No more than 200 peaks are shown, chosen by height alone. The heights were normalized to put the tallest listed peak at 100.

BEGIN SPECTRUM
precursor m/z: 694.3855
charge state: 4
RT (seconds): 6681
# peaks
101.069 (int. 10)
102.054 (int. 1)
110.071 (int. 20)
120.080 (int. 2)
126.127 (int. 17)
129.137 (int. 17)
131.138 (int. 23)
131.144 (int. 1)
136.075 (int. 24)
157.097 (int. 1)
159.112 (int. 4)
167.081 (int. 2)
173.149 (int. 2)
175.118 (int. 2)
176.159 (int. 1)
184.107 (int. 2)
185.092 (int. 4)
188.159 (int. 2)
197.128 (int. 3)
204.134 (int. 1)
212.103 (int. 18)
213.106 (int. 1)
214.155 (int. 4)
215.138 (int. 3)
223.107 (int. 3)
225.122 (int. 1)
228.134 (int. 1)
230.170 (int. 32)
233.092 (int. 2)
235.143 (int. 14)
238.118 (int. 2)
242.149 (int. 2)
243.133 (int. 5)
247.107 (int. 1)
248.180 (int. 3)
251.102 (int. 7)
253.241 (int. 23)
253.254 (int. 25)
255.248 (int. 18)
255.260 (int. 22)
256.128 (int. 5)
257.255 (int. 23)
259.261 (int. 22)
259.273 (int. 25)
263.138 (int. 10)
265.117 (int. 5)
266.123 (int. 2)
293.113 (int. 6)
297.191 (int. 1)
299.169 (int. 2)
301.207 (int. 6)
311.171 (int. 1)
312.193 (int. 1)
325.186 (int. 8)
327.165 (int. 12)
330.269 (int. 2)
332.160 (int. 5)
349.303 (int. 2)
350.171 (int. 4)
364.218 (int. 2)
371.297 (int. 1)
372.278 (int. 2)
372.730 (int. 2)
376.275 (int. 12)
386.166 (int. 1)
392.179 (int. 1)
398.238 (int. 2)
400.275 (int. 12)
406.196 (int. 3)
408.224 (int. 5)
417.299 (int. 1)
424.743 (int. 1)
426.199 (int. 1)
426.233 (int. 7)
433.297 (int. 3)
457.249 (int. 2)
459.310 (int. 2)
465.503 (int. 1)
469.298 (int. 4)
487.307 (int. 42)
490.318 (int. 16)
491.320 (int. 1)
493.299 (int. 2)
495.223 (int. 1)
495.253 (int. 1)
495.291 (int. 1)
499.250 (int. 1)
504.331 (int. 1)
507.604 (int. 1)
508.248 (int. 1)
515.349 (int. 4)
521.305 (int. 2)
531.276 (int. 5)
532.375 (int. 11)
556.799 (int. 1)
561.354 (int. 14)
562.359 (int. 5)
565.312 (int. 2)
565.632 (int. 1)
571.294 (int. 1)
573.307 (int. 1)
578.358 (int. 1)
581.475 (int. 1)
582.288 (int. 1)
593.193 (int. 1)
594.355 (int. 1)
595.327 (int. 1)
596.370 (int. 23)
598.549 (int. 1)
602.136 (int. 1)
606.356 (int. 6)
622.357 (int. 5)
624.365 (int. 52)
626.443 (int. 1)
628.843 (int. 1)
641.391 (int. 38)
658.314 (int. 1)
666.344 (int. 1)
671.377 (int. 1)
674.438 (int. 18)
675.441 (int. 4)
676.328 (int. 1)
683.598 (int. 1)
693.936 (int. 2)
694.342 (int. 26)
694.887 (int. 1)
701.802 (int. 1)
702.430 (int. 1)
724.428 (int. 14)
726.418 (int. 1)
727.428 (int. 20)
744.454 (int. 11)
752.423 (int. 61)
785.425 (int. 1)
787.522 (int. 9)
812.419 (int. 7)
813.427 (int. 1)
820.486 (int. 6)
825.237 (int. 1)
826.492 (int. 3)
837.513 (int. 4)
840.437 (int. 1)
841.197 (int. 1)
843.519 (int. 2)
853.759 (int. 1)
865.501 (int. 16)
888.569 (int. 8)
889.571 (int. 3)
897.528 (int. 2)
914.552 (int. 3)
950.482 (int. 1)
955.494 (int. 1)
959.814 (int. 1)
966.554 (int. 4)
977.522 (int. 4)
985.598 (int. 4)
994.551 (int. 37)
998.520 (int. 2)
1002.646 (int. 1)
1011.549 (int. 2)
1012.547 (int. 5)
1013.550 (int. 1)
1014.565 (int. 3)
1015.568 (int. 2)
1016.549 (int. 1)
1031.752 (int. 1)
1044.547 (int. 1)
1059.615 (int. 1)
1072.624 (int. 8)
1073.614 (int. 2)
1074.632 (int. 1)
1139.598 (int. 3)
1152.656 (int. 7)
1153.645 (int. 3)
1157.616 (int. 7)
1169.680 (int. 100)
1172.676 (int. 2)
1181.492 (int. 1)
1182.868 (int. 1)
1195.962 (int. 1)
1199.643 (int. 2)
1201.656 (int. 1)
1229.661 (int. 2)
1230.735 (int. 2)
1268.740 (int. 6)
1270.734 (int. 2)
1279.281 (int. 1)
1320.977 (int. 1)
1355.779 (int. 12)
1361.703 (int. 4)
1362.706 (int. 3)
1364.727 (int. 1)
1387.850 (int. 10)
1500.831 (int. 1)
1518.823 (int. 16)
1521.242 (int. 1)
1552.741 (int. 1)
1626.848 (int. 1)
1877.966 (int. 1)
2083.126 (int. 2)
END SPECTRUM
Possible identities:
* [+229.1629]-AVSHQLEYVYSVPSAAVPN[+0.9840]RK[+229.1629] (highly likely, 95%)
Formula: C120[13C]8H202N30[15N]2O36
Calculated mass: 2773.5169 Da
Precursor mass error: -1.4 ppm
Matched intensity: 60%
Backbone bonds with an ion: 19 of 20
From protein: Uncharacterized protein (MGAL_10B060635, A0A8B6GB76)
Identified fragments: y1 = 376.275; y2 = 532.375; y4 = 744.454; y4(2+) = 372.730; y5 = 843.519; y6 = 914.552; y7 = 985.598; y7(2+) = 493.299; y8 = 1072.624; y9 = 1169.680; y10 = 1268.740; y11 = 1355.779; b1 = 301.207; b2 = 400.275; b3 = 487.307; b4 = 624.365; b5 = 752.423; b6 = 865.501; b7 = 994.551; b8 = 1157.616; b9(2+) = 628.843; y2-NH3 = 515.349; y4-NH3 = 727.428; y4-NH3(2+) = 364.218; y5-NH3 = 826.492; y6-NH3 = 897.528; y9-NH3 = 1152.656; y12-H2O = 1500.831; b3-H2O = 469.298; b4-H2O = 606.356; b6-NH3(2+) = 424.743; b7-NH3 = 977.522; b8-H2O = 1139.598; a2 = 372.278; a3 = 459.310; a4 = 596.370; a5 = 724.428; a6 = 837.513; a7 = 966.554; internal PS-CO = 157.097; internal PS-H2O = 167.081; internal PS = 185.092; internal VP = 197.128; internal QL-CO = 214.155; internal LE-CO = 215.138; internal YS-CO = 223.107; internal LE-H2O = 225.122; internal YS-H2O = 233.092; internal YV-CO = 235.143; internal PSA-H2O = 238.118; internal QL = 242.149; internal LE = 243.133; internal YS = 251.102; internal PSA = 256.128; internal YV = 263.138; internal EY-CO = 265.117; internal HQ = 266.123; internal EY = 293.113; internal PSAA = 327.165; internal VYS-H2O = 332.160; internal VYS = 350.171; internal EYV = 392.179; internal LEY = 406.196; internal YVY = 426.199; internal PSAAV = 426.233; internal HQLE = 508.248; immonium Q = 101.069; immonium E = 102.054; immonium H = 110.071; immonium Y = 136.075; cleaved tag = 230.170; tag reporter = 126.127; tag reporter = 129.137; tag reporter = 131.138; tag reporter = 131.144

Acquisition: Organism: Mytilus galloprovincialis. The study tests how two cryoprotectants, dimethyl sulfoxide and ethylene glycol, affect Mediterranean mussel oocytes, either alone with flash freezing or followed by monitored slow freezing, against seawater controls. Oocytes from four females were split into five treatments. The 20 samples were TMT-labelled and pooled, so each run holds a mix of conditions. Sample conditions: material: oocytes; multiplexed conditions: seawater control, DMSO 1.5 M, ethylene glycol 1.5 M, each cryoprotectant with flash freezing or monitored slow freezing; fraction: 5. The proteins had been digested by trypsin. What were the spectra measured on? LTQ Orbitrap Elite.